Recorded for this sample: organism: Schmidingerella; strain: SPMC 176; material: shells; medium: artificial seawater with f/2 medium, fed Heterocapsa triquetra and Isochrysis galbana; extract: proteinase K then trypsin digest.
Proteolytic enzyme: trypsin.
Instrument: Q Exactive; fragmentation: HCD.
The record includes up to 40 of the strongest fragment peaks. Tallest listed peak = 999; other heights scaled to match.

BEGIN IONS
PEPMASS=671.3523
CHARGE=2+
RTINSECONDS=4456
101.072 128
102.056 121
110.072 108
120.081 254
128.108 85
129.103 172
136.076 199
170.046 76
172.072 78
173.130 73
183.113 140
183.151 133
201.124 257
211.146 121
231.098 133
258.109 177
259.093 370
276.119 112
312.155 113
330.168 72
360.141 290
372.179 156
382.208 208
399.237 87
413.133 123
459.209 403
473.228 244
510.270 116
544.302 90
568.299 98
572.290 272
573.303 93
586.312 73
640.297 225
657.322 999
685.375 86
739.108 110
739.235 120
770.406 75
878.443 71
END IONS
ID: VTEEIIPLGNQE
Probability correct: 99%
Elemental formula: C58H96N14O22; Share of listed intensity explained: 76%; Stretches of unproven order: V1-T2, P7-N10, Q11-E12
Fragment ions: 276.119 [y2], 657.322 [y6], 770.406 [y7], 201.124 [b2], 330.168 [b3], 459.209 [b4], 572.290 [b5], 685.375 [b6], 258.109 [y2-H2O], 259.093 [y2-NH3], 640.297 [y6-NH3], 183.113 [b2-H2O], 312.155 [b3-H2O], 173.130 [a2], 544.302 [a5], 172.072 [int. GN], 183.151 [int. IP-CO], 211.146 [int. IP], 231.098 [int. TE], 360.141 [int. TEE], 372.179 [int. EEI], 382.208 [int. PLGN], 473.228 [int. TEEI], 510.270 [int. PLGNQ], 101.072 [imm. Q], 102.056 [imm. E]